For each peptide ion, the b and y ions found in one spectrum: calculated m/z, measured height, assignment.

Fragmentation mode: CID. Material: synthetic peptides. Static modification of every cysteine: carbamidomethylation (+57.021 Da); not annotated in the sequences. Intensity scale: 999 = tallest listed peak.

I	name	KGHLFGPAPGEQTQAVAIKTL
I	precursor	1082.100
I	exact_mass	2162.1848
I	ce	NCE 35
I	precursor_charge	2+
mass/charge|Int.|ion
323.183|32|b(3)
361.245|217|y(3)
436.267|169|b(4)
474.329|137|y(4)
545.366|227|y(5)
546.285|158|b(11)++
583.335|343|b(5)
601.343|10|y(11)++
610.315|30|b(12)++
640.357|205|b(6)
644.434|80|y(6)
660.838|52|b(13)++
678.380|17|y(13)++
715.471|80|y(7)
724.868|85|b(14)++
737.409|53|b(7)
762.425|63|y(15)++
808.446|788|b(8)
809.920|999|b(16)++
843.530|51|y(8)
864.470|70|y(17)++
905.499|51|b(9)
944.578|123|y(9)
962.521|81|b(10)
966.029|73|b(19)++
1018.052|897|y(20)++
1072.636|38|y(10)
1091.563|144|b(11)

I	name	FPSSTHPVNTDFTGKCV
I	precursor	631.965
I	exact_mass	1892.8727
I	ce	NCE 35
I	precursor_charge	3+
mass/charge|Int.|ion
232.120|8|y(4)++
245.128|142|b(2)
278.117|120|y(2)
282.644|12|y(5)++
329.153|27|b(6)++
332.160|16|b(3)
356.178|32|y(6)++
377.680|15|b(7)++
406.212|32|y(3)
419.193|23|b(4)
427.214|139|b(8)++
463.233|110|y(4)
464.216|51|y(8)++
484.235|102|b(9)++
520.240|55|b(5)
521.237|48|y(9)++
534.759|94|b(10)++
564.281|188|y(5)
570.771|76|y(10)++
592.273|562|b(11)++
657.299|220|b(6)
665.807|60|b(12)++
687.827|28|y(12)++
711.349|256|y(6)
716.331|64|b(13)++
738.351|36|y(13)++
744.841|31|b(14)++
754.352|19|b(7)
781.867|121|y(14)++
808.889|455|b(15)++
825.383|999|y(15)++
826.376|485|y(7)
853.420|80|b(8)
873.909|376|y(16)++
888.904|117|b(16)++
927.424|60|y(8)
967.463|37|b(9)
1041.467|144|y(9)
1068.511|21|b(10)
1140.535|3|y(10)
1183.538|33|b(11)
1237.588|29|y(11)
1330.606|8|b(12)
1374.647|5|y(12)
1431.654|10|b(13)
1488.675|4|b(14)

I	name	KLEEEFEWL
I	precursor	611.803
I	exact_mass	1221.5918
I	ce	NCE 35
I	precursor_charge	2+
mass/charge|Int.|ion
242.186|13|b(2)
315.161|10|b(5)++
318.181|308|y(2)
371.229|54|b(3)
447.224|61|y(3)
453.216|8|b(7)++
500.271|79|b(4)
546.256|983|b(8)++
594.292|149|y(4)
629.314|192|b(5)
723.335|38|y(5)
776.383|224|b(6)
852.377|45|y(6)
905.425|999|b(7)
981.420|18|y(7)
1091.504|542|b(8)
1094.504|9|y(8)

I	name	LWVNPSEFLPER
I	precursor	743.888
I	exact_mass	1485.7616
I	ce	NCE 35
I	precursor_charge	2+
mass/charge|Int.|ion
300.171|464|b(2)
304.162|7|y(2)
399.239|146|b(3)
401.214|620|y(3)
439.224|2|y(7)++
487.751|83|y(8)++
513.282|217|b(4)
514.298|222|y(4)
544.772|45|y(9)++
594.306|57|y(10)++
610.335|21|b(5)
661.367|193|y(5)
687.346|77|y(11)++
697.367|17|b(6)
790.409|40|y(6)
826.409|65|b(7)
877.441|74|y(7)
973.478|86|b(8)
974.494|999|y(8)
1086.562|322|b(9)
1088.537|653|y(9)
1183.615|4|b(10)
1187.605|563|y(10)
1312.657|16|b(11)
1373.685|2|y(11)

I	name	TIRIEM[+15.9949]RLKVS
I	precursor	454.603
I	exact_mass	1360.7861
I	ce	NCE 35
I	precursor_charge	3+
mass/charge|Int.|ion
167.110|2|y(3)++
186.124|11|b(3)++
205.118|114|y(2)
215.139|43|b(2)
242.666|39|b(4)++
301.703|15|y(5)++
333.213|40|y(3)
371.240|47|b(3)
375.221|841|y(6)++
380.705|60|b(6)++
439.742|461|y(7)++
446.297|329|y(4)
458.755|37|b(7)++
484.324|30|b(4)
496.284|20|y(8)++
515.297|59|b(8)++
574.334|116|y(9)++
579.345|999|b(9)++
602.398|26|y(5)
613.367|840|b(5)
628.879|862|b(10)++
630.876|50|y(10)++
749.434|7|y(6)
760.402|2|b(6)
878.476|5|y(7)
1029.587|1|b(8)
1157.682|1|b(9)

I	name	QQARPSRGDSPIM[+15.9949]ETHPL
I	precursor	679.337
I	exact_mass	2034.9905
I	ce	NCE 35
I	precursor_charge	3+
mass/charge|Int.|ion
229.155|171|y(2)
257.124|2|b(2)
291.161|1|b(5)++
328.162|4|b(3)
366.214|10|y(3)
372.173|2|y(6)++
412.728|9|b(7)++
441.239|13|b(8)++
467.261|53|y(4)
477.242|16|y(8)++
484.263|18|b(4)
498.752|286|b(9)++
542.268|38|b(10)++
578.271|29|y(10)++
581.315|9|b(5)
596.304|20|y(5)
606.782|21|y(11)++
647.337|69|b(12)++
684.832|2|y(12)++
720.854|16|b(13)++
728.348|10|y(13)++
743.339|9|y(6)
776.875|54|y(14)++
785.376|205|b(14)++
824.449|13|b(7)
835.899|147|b(15)++
856.423|10|y(7)
881.470|21|b(8)
890.444|104|y(16)++
904.429|999|b(16)++
952.955|43|b(17)++
953.476|31|y(8)
954.473|14|y(17)++
996.497|29|b(9)
1040.508|58|y(9)
1083.529|10|b(10)
1155.535|5|y(10)
1180.582|1|b(11)
1212.557|3|y(11)
1455.690|1|y(13)

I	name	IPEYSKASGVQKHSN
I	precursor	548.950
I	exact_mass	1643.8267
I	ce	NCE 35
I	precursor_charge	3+
mass/charge|Int.|ion
179.079|1|y(3)++
211.144|57|b(2)
220.093|37|y(2)
243.127|3|y(4)++
307.156|7|y(5)++
340.187|44|b(3)
357.152|72|y(3)
359.692|3|b(6)++
385.201|19|y(7)++
395.211|3|b(7)++
428.717|32|y(8)++
438.727|17|b(8)++
464.236|45|y(9)++
467.237|162|b(9)++
485.247|36|y(4)
503.250|16|b(4)
516.772|43|b(10)++
528.283|41|y(10)++
571.799|127|y(11)++
580.801|22|b(11)++
590.282|19|b(5)
613.305|64|y(5)
644.848|169|b(12)++
653.331|285|y(12)++
712.374|17|y(6)
713.378|50|b(13)++
717.852|999|y(13)++
718.377|999|b(6)
756.894|155|b(14)++
766.379|884|y(14)++
769.395|28|y(7)
789.414|9|b(7)
856.427|16|y(8)
876.446|5|b(8)
927.464|13|y(9)
933.468|5|b(9)
1032.536|6|b(10)
1055.559|1|y(10)
1142.591|1|y(11)
1160.595|5|b(11)
1288.690|4|b(12)

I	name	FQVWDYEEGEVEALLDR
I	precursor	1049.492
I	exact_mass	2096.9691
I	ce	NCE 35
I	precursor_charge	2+
mass/charge|Int.|ion
375.203|205|b(3)
403.230|335|y(3)
501.267|9|y(9)++
516.314|317|y(4)
561.282|115|b(4)
587.351|416|y(5)
630.309|32|y(11)++
676.309|230|b(5)
716.394|650|y(6)
769.354|6|y(13)++
815.462|533|y(7)
839.372|208|b(6)
862.394|93|y(14)++
911.928|112|y(15)++
944.505|194|y(8)
968.415|276|b(7)
975.958|40|y(16)++
1001.526|999|y(9)
1097.457|425|b(8)
1130.569|600|y(10)
1154.479|97|b(9)
1259.611|658|y(11)
1283.521|299|b(10)
1382.590|276|b(11)
1422.675|497|y(12)
1511.633|204|b(12)
1537.702|581|y(13)
1582.670|180|b(13)
1695.754|185|b(14)
1723.781|487|y(14)
1808.838|83|b(15)
1822.849|203|y(15)
1923.865|28|b(16)

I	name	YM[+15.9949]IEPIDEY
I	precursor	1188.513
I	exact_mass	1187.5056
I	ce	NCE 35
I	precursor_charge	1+
mass/charge|Int.|ion
424.190|29|b(3)
426.151|20|y(3)
539.235|8|y(4)
553.233|128|b(4)
636.288|999|y(5)
650.285|20|b(5)
763.370|244|b(6)
765.330|104|y(6)
878.396|224|b(7)
878.414|224|y(7)
1007.439|398|b(8)
1025.450|10|y(8)

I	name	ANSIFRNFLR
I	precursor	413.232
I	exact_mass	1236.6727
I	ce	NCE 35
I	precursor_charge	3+
mass/charge|Int.|ion
175.119|10|y(1)
186.087|118|b(2)
218.139|2|y(3)++
273.119|28|b(3)
275.161|2|y(4)++
288.203|35|y(2)
345.190|5|b(6)++
353.211|42|y(5)++
386.203|14|b(4)
426.746|580|y(6)++
435.271|16|y(3)
475.746|5|b(8)++
483.288|142|y(7)++
526.804|999|y(8)++
532.288|6|b(9)++
533.272|3|b(5)
549.314|26|y(4)
583.825|110|y(9)++
689.373|1|b(6)
705.415|1|y(5)
803.416|1|b(7)
950.484|1|b(8)